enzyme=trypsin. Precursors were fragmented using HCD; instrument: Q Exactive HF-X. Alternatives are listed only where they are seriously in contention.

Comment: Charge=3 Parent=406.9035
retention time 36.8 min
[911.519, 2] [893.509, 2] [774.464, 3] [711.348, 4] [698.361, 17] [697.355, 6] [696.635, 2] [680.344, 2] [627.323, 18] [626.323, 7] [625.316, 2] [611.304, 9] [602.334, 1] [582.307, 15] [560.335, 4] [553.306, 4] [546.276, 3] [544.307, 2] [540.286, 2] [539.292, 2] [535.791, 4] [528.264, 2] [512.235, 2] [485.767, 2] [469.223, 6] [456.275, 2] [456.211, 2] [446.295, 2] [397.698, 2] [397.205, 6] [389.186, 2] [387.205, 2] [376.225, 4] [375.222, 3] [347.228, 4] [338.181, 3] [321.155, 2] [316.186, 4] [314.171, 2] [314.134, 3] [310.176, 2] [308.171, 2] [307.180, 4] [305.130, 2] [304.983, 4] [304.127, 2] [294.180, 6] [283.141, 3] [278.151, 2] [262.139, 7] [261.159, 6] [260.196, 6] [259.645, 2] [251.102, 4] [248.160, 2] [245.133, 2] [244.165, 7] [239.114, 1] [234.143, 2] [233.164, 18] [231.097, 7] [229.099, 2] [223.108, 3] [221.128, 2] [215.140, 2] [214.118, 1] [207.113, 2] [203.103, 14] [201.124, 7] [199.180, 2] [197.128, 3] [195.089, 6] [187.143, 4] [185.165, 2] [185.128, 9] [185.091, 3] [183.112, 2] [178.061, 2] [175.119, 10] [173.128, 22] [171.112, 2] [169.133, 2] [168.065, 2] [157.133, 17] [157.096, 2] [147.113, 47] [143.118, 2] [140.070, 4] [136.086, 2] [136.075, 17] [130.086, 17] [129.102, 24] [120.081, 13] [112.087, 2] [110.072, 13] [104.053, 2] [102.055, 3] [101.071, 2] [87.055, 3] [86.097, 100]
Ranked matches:
#1 LGHHTINVSIK (high, 99%)
Formula: C54H91N17O15 | Calculated monoisotopic mass: 1217.6881 Da | Explained intensity: 39% | Cleavages seen: 10 of 10 | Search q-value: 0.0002 | Precursor neutral mass: 1217.689 Da
Peaks accounted for: 86.097 (L/I immonium), 87.055 (N immonium), 110.072 (H immonium), 129.102 (y1-H2O+), 130.086 (y1-NH3+), 143.118 (a2+), 147.113 (y1+), 171.112 (b2+), 215.140 (y4-NH3++), 260.196 (y2+), 308.171 (b3+), 347.228 (y3+), 387.205 (b7++), 446.295 (y4+), 456.275 (y8++), 528.264 (b5-H2O+), 544.307 (y10-H2O++), 546.276 (b5+), 553.306 (y10++), 560.335 (y5+), 774.464 (y7+), 893.509 (y8-H2O+), 911.519 (y8+)